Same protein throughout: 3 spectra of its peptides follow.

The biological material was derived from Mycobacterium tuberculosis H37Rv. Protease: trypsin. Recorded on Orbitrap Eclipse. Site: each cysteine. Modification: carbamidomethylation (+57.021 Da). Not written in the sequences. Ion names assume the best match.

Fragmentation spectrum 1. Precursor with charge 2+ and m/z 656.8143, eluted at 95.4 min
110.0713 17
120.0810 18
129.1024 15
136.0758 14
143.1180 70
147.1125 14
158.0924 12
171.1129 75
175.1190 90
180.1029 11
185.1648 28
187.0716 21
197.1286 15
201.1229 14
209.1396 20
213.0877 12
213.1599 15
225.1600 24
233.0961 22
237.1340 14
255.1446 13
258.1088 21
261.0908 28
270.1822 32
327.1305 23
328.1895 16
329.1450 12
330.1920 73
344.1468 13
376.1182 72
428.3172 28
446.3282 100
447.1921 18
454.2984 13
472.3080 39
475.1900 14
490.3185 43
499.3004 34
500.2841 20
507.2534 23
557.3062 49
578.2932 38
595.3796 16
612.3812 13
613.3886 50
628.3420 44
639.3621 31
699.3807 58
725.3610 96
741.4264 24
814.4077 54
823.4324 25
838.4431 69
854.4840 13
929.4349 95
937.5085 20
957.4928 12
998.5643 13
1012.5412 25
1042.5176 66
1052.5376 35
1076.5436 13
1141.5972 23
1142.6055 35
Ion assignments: 175.12 -> y1, 507.25 -> y5, 578.29 -> y6, 725.36 -> y7, 838.44 -> y8, 937.51 -> y9, 1052.54 -> y10, 261.09 -> b2, 376.12 -> b3, 475.19 -> b4, 158.09 -> y1-17, 233.10 -> a2, 447.19 -> a4, 328.19 -> int DVI, 344.15 -> int EDV, 120.08 -> immonium F
Peptide candidates:
#1 MEDVIFAGTSSR: 0.99
Probable co-eluting peptide: VAVLDDAAGPLDR (2+), giving 171.11 -> b2, 270.18 -> b3, 500.28 -> y4, 557.31 -> y5, 628.34 -> y6, 699.38 -> y7, 814.41 -> y8, 929.43 -> y9, 1042.52 -> y10

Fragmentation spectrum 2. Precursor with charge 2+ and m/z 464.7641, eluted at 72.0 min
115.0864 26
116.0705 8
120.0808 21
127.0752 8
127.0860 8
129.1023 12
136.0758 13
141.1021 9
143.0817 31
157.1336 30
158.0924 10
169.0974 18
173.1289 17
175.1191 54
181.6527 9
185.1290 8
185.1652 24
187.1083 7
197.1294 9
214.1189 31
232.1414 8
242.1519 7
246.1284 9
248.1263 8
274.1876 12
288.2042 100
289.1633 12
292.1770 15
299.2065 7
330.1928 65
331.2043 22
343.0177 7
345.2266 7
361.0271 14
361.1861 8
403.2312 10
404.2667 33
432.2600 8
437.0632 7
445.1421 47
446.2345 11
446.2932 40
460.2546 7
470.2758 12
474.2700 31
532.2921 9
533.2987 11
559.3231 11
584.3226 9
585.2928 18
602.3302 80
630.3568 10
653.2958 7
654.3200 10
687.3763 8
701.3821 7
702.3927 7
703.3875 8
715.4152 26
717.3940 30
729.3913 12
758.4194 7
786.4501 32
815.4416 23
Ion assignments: 175.12 -> y1, 288.20 -> y2, 403.23 -> y3, 474.27 -> y4, 602.33 -> y5, 715.42 -> y6, 786.45 -> y7, 143.08 -> b2, 214.12 -> b3, 158.09 -> y1-17, 584.32 -> y5-18, 585.29 -> y5-17, 115.09 -> a2
Peptide candidates:
#1 AAAIQADLR: 0.99

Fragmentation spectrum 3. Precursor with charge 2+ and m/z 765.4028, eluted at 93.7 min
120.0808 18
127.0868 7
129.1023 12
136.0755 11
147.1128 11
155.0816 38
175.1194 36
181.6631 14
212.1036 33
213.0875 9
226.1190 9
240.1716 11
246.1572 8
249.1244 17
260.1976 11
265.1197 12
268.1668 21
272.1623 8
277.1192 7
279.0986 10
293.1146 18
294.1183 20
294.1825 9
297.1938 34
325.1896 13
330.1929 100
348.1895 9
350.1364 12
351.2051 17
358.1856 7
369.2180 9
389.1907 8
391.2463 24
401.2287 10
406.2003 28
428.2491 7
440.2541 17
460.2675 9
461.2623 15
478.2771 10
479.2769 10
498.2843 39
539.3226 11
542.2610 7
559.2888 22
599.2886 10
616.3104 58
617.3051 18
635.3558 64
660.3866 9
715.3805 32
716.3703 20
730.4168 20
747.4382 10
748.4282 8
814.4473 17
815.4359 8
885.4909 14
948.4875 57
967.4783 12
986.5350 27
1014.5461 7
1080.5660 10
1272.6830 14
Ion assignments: 147.11 -> y1, 348.19 -> y4, 559.29 -> y6, 616.31 -> y7, 715.38 -> y8, 814.45 -> y9, 885.49 -> y10, 986.54 -> y11, 277.12 -> b2, 716.37 -> b7, 815.44 -> b8, 129.10 -> y1-18, 542.26 -> y6-17, 599.29 -> y7-17, 249.12 -> a2, 268.17 -> int PGI, 272.16 -> int GIT, 369.22 -> int PGIT, 440.25 -> int PGITA, 539.32 -> int PGITAV, 120.08 -> immonium F
Peptide candidates:
#1 FEPGITAVVGPNGSGK: 0.99

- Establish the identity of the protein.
  Chromosome partition protein Smc (smc, P9WGF3).

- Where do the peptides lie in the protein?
  FEPGITAVVGPNGSGK (22-37), MEDVIFAGTSSR (61-72), AAAIQADLR (215-223).

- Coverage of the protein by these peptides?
  They account for 37 of the protein's 1205 residues (3%).